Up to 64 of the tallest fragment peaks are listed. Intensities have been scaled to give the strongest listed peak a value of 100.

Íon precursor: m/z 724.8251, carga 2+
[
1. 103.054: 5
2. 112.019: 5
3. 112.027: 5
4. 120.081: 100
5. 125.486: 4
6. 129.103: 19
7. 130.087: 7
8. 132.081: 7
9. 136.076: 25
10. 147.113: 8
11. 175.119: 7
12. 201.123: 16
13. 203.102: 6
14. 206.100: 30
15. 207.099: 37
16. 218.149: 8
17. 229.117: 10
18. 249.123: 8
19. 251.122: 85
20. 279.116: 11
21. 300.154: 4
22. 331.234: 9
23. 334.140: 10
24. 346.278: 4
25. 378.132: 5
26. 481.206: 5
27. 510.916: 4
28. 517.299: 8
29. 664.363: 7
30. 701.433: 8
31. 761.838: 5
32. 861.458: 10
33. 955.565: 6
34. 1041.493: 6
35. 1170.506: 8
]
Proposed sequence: MFEDDFFADLAK (0.99)
Monoisotopic mass: 1447.6330 Da
Intensity explained: 64%
Cleavages seen: 7 of 11
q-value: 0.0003
From protein: Uncharacterized protein (TPE_0320, S6A2M9)
Location: 462-473
Precursor neutral mass: 1447.636 Da
Order taken from the database: M1-F2, D4-F6, A8-D9
Fragment assignments:
F immonium: 120.081
a2: 251.122
y1-H2O: 129.103
y2-NH3: 201.123
b2: 279.116
int(FAD): 334.140
int(DL): 229.117
y3: 331.234
y1: 147.113
y2: 218.149
y5: 517.299
y1-NH3: 130.087
y6: 664.363
y9: 1041.493
int(DDF): 378.132
int(DFFA): 481.206
int(ADL): 300.154

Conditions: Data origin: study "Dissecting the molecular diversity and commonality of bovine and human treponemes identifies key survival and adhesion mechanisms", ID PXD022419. The digestion used trypsin. Analysis was carried out on Q Exactive.